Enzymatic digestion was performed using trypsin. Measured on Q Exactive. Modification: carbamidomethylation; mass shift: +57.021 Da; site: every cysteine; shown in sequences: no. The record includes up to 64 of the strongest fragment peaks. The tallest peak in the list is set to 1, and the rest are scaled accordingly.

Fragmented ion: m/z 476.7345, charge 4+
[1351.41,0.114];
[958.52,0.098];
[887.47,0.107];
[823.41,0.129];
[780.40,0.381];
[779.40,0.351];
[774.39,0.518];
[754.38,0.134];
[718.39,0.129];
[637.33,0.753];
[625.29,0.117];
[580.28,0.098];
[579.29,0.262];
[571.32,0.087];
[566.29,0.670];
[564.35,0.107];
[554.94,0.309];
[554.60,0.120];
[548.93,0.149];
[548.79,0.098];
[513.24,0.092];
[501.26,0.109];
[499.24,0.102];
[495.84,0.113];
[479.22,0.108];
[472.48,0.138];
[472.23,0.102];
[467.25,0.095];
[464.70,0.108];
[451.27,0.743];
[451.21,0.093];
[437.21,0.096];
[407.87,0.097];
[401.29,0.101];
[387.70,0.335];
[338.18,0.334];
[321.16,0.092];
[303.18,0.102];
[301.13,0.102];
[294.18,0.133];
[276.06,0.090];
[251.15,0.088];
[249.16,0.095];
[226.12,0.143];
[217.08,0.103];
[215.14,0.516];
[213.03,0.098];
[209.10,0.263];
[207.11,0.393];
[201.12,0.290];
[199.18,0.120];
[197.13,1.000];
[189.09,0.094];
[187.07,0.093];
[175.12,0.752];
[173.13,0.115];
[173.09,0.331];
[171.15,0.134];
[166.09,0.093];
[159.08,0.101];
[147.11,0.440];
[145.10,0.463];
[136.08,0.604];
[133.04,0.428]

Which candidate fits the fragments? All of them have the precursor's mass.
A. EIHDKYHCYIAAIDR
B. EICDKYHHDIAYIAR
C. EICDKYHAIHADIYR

The peptide is EICDKYHAIHADIYR (C).

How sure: almost certain, 99%
Peak annotations:
y5 637.33
y1 175.12
y3 451.27
y4 566.29
Y immonium 136.08
y6 774.39
a2 215.14
C(cam) immonium 133.04
y6 2+ 387.70
y2 338.18
internal-HA 209.10
precursor-NH3 4+ 472.48
y13 3+ 554.60
b10-H2O 2+ 625.29
y12 3+ 501.26
b7-H2O 2+ 464.70
y7 887.47
precursor-H2O 4+ 472.23
internal-YH 301.13
internal-AD-CO 159.08
y8 958.52
internal-IHAD 437.21
internal-AD 187.07
y2-NH3 321.16
internal-CD 276.06
internal-IH 251.15